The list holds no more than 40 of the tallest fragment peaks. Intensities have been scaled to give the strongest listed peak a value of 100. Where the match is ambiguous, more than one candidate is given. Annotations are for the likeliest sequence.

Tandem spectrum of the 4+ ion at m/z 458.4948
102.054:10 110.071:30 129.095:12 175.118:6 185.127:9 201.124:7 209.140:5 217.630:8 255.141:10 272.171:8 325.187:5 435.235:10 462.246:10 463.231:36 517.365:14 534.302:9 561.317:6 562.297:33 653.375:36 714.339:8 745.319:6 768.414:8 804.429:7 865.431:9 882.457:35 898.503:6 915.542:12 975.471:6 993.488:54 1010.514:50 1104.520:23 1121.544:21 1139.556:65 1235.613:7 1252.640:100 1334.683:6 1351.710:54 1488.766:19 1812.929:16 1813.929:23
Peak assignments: [(175.12, "y(1)"), (272.17, "y(2)"), (768.41, "y(6)"), (882.46, "y(7)"), (1010.51, "y(8)"), (1139.56, "y(9)"), (1252.64, "y(10)"), (1351.71, "y(11)"), (1488.77, "y(12)"), (1334.68, "b(11)"), (865.43, "y(7)-NH3"), (993.49, "y(8)-NH3"), (1121.54, "y(9)-H2O"), (1235.61, "y(10)-NH3"), (325.19, "b(3)-H2O"), (462.25, "b(4)-H2O"), (463.23, "b(4)-NH3"), (561.32, "b(5)-H2O"), (562.30, "b(5)-NH3"), (804.43, "b(7)-NH3"), (102.05, "imm(E)"), (110.07, "imm(H)")]
First choice: QTIHVLEQNDRPQPR
Reliability: 99%
Elemental formula: C77H127N27O25
Calculated monoisotopic mass: 1829.9496 Da
Cleavages seen: 10 of 14
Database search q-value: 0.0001
Precursor neutral mass: 1829.950 Da

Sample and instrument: Enzyme: trypsin.